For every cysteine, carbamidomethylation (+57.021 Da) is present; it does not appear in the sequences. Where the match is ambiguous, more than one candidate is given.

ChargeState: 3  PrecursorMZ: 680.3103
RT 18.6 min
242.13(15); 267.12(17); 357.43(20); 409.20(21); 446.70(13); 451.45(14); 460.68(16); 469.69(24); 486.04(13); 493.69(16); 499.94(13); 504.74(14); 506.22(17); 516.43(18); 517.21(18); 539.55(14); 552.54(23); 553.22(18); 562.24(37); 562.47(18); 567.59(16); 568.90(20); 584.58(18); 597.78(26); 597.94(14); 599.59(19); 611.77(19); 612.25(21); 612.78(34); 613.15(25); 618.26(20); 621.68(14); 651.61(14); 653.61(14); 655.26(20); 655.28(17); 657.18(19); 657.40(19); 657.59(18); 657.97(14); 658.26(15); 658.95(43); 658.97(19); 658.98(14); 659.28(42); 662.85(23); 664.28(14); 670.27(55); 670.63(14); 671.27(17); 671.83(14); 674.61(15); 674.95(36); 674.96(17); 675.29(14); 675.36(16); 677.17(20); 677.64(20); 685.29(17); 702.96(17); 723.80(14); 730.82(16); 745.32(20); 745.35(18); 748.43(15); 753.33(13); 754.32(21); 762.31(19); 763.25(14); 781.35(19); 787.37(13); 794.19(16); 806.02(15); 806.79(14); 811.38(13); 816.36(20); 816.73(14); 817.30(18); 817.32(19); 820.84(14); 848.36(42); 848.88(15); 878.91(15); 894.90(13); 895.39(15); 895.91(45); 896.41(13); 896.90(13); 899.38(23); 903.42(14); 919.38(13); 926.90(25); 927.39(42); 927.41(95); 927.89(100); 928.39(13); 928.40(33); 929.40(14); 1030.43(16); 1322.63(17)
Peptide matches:
1) SVGTTAHHFANVM(ox)FNSM(ox)R	99%
PTMs: oxidation on M13 and oxidation on M17
Elemental formula: C86H131N27O27S2
Calculated mass: 2037.9149 Da
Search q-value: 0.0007
Ions assigned:
ion	m/z
y3	409.20
y5	670.27
y8	1030.43
y14++	848.36
y16++	927.41
b6	517.21
b9++	469.69
b11++	562.24
b12++	611.77
b13++	685.29
y7-NH3	899.38
p-H2O+++	674.61

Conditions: Sample source (organism): Euglena gracilis. Recorded for this sample: strain: NIES-48; material: cells; treatment: anaerobic (sealed, dark, no shaking, 2 days); medium: nitrogen-free modified Cramer-Myers medium pH 3.5; extract: K-epsilon-GG ubiquitin remnant peptide enrichment; method: timsTOF HT, 60 min gradient, DDA. Digestion protease: trypsin. Fragment masses are of low resolution, good to about 0.5 m/z.